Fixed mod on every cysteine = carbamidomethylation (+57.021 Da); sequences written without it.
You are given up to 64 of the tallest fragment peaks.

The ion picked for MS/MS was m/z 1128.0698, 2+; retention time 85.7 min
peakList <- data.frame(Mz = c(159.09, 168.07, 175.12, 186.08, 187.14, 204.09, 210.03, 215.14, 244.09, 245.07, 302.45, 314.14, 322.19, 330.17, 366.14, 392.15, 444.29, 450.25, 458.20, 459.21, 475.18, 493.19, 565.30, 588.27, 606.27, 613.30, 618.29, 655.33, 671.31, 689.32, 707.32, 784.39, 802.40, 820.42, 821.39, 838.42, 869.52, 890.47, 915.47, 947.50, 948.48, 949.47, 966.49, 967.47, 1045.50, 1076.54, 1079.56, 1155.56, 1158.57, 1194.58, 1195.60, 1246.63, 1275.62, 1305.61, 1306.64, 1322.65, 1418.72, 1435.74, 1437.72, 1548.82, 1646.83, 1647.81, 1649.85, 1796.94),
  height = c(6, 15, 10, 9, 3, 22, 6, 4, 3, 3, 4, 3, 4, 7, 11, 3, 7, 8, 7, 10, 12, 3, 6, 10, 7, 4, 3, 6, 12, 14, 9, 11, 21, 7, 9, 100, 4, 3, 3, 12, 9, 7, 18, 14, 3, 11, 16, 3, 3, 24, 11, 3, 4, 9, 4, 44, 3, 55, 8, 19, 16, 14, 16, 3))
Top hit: TLDEFTIIQN[Deamidated]LQPQYQFR
ID confidence: confident
Close rivals: none close
Modifications: deamidation on N10
Elemental formula: C103H155N25O32
Calculated monoisotopic mass: 2254.1270 Da
Explained intensity: 64%
Cleavages seen: 15 of 17
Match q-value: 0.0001
Protein: Complement C1r subcomponent (C1R, P00736)
Protein positions: 314-331
Neutral mass: 2254.125 Da
Order taken from the database: T1-L2, P13-Q14
Ions assigned:
175.12 → y1
187.14 → a2
215.14 → b2
244.09 → int. QN[Deamidated]
245.07 → int. DE
322.19 → y2
330.17 → b3
392.15 → int. DEF
450.25 → y3
459.21 → b4
493.19 → int. DEFT
588.27 → b5-H2O
606.27 → b5
613.30 → y4
689.32 → b6-H2O
707.32 → b6
802.40 → b7-H2O
820.42 → b7
821.39 → y6-NH3
838.42 → y6
890.47 → y14-NH3²⁺
949.47 → y7-NH3
966.49 → y7
1079.56 → y8
1158.57 → b10-H2O
1194.58 → y9
1305.61 → y10-NH3
1322.65 → y10
1418.72 → y11-NH3
1435.74 → y11
1548.82 → y12
1649.85 → y13
1796.94 → y14

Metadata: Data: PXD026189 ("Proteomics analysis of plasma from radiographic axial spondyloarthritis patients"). Organism: Homo sapiens. Sample details: material: depleted plasma; treatment: adalimumab; clinical group: axial spondyloarthritis, responder. For digestion, trypsin was used. The instrument in this experiment was Q Exactive HF.